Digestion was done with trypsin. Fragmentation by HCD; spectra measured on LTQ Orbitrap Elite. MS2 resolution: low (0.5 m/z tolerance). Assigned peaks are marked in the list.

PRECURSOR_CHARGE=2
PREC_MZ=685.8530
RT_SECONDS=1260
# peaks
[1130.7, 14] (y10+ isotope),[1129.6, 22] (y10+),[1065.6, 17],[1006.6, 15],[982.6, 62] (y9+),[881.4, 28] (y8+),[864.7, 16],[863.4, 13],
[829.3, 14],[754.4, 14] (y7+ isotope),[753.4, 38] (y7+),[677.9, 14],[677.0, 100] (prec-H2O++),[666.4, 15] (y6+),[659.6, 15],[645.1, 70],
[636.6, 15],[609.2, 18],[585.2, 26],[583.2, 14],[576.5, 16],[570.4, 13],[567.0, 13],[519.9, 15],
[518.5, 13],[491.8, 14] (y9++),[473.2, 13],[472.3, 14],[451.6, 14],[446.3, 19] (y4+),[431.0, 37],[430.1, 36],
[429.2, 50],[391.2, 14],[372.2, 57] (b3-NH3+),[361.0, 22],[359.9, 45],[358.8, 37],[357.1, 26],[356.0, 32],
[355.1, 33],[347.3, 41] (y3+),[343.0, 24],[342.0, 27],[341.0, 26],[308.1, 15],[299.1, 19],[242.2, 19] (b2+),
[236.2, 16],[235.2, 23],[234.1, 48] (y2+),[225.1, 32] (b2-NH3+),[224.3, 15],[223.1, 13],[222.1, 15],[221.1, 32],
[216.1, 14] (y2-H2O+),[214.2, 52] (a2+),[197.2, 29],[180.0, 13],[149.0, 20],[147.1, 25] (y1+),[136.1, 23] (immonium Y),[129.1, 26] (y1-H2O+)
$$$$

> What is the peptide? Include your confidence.
QLM[Oxidation]TQSGYVLSK (almost certain, 99%)

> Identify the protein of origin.
Extracellular solute-binding protein family 5 (Ccel_0608, B8I765, Ruminiclostridium cellulolyticum), residues 367 to 378.

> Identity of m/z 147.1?
At m/z 147.1: y1+, corresponding to the last residue (K), charge 1+.

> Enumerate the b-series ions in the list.
b2.

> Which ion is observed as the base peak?
mz=677.0; ion=prec-H2O++; description=the whole peptide after loss of water